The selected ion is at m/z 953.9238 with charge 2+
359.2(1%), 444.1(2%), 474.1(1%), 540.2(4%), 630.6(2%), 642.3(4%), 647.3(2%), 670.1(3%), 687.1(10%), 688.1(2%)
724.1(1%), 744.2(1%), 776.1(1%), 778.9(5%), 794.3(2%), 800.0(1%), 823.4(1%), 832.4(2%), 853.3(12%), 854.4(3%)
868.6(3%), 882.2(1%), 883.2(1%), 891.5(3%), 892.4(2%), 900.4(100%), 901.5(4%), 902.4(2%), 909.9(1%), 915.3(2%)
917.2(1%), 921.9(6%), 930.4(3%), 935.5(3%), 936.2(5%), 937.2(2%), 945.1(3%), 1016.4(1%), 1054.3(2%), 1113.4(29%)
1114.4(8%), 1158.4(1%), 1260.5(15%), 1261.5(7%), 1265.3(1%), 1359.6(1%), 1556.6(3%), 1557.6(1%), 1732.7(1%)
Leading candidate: NEC[Carbamidomethyl]QVM[Dioxidation]PYPNPADIAR [90%]
Modified residues: carbamidomethylation on C3 and dioxidation on M6
Precursor mass error: -1.0 ppm
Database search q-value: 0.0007
Observed mass: 1905.833 Da
Order not fixed by the main ion series: N1-M6, P7-Y8, P9-N10, P11-A12, D13-A15
What each peak is:
y4: 474.1
y6: 642.3
y8: 853.3
y8 M+1: 854.4
precursor-18^2+: 945.1
b8: 1054.3
y10: 1113.4
y10 M+1: 1114.4
b15: 1732.7

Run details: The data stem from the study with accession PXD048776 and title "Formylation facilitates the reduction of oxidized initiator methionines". Material from Escherichia coli was analysed. Sample conditions: method: C18 nanoLC, Orbitrap Fusion Lumos, positive mode, DDA CID. Proteins were proteolysed with trypsin. How were the ions fragmented? By CID. MS2 resolution: low (0.5 m/z tolerance).